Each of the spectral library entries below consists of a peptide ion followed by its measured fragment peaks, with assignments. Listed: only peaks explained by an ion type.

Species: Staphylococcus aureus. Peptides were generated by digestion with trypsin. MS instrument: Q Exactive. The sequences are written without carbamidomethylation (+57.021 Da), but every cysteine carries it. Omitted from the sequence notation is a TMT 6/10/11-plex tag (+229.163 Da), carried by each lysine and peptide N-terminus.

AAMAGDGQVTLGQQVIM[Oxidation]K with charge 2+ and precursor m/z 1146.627
186.0873	4	internal-GQ
230.1702	68	whole tag
273.2123	19	a1
301.2073	34	b1
314.1455	5	internal-GQQ
344.2497	10	a2
372.2444	46	b2
376.2757	41	y1
459.3129	49	y2-CH4SO
475.2900	8	a3
503.2850	52	b3
523.3110	19	y2
546.3266	5	a4
572.3969	36	y3-CH4SO
574.3221	40	b4
631.3433	13	b5
636.3950	15	y3
671.4650	17	y4-CH4SO
735.4643	7	y4
746.3699	100	b6
799.5231	15	y5-CH4SO
803.3920	13	b7
863.5226	6	y5
903.4553	11	a8
927.5820	8	y6-CH4SO
931.4501	54	b8
984.6040	41	y7-CH4SO
1002.5231	7	a9
1030.5179	42	b9
1048.6039	15	y7
1097.6884	17	y8-CH4SO
1113.5559	15	b10-H2O
1131.5664	32	b10
1161.6886	5	y8
1198.7365	29	y9-CH4SO
1226.6385	10	b11-H2O
1244.6490	21	b11
1262.7354	11	y9
1297.8030	14	y10-CH4SO
1301.6716	12	b12
1361.8013	4	y10
1429.7300	14	b13
1482.8837	29	y12-CH4SO
1546.8856	9	y12
1557.7896	16	b14
1654.9315	11	y14-CH4SO
1656.8594	16	b15
1718.9303	4	y14
1725.9672	10	y15-CH4SO
1741.9459	5	a16
1769.9410	11	b16
1852.9810	4	b17-CH4SO
1857.0083	5	y16-CH4SO
1928.0408	5	y17-CH4SO
Estimated confidence: 0.99

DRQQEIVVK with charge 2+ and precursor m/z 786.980
230.1703	65	whole tag
345.1970	12	b1
376.2759	68	y1
443.7336	3	b5++
475.3446	30	y2
484.2713	3	b2-NH3
500.2739	4	b6++
501.2989	19	b2
549.8090	9	b7++
574.4131	22	y3
599.3427	8	b8++
606.3690	8	y8-NH3++
612.3314	3	b3-NH3
629.3564	5	b3
687.4965	20	y4
740.3893	4	b4-NH3
757.4175	4	b4
777.9719	54	prec-H2O++
816.5400	8	y5
858.4628	7	a5
869.4302	15	b5-NH3
886.4574	23	b5
944.5974	8	y6
971.5481	3	a6
982.5142	12	b6-NH3
999.5388	10	b6
1070.6169	15	a7
1072.6527	15	y7
1081.5830	16	b7-NH3
1098.6106	19	b7
1169.6835	24	a8
1180.6523	10	b8-NH3
1197.6793	26	b8
1211.7312	3	y8-NH3
1228.7579	100	y8
Estimated confidence: 0.99